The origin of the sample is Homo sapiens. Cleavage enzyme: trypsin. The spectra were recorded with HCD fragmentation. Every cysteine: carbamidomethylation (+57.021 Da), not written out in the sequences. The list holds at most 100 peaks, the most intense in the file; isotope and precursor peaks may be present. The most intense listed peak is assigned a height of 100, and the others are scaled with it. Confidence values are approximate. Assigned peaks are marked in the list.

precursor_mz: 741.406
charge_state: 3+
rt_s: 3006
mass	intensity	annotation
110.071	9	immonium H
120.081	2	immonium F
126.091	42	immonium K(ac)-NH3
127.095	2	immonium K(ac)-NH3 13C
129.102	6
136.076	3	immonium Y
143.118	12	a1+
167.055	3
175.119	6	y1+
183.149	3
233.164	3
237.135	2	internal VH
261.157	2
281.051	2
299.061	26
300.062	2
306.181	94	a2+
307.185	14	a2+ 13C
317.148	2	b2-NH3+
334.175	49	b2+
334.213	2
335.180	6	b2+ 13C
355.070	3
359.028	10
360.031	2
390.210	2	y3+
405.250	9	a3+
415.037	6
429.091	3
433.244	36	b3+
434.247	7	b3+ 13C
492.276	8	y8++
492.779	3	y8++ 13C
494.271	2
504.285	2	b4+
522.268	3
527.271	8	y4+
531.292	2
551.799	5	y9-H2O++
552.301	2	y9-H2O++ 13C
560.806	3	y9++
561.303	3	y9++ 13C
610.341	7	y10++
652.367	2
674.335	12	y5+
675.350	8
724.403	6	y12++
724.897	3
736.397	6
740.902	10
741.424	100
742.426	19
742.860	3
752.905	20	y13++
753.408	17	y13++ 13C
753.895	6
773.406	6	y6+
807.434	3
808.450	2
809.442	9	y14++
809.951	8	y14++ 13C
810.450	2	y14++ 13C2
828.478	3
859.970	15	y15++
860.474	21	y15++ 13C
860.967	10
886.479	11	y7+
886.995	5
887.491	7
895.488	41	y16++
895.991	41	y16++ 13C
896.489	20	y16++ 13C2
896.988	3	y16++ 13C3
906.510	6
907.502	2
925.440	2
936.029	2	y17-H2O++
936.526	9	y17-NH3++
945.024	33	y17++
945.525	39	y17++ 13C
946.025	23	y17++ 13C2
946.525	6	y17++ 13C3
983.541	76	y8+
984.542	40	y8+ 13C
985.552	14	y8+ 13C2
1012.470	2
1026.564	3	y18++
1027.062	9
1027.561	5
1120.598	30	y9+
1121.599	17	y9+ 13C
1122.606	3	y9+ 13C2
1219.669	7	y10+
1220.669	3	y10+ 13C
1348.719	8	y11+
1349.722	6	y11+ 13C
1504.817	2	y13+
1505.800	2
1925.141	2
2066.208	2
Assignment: K[Acetyl]YVATLGVEVHPLVFHTNR (70%); [Acetyl]-KYVATLGVEVHPLVFHTNR (30%)
Positional isomers that this scan does not fully resolve.
From protein: GTP-binding nuclear protein Ran (RAN, P62826) | Protein positions: 38-56 | Taxon: Homo sapiens | Measured neutral mass: 2221.196 Da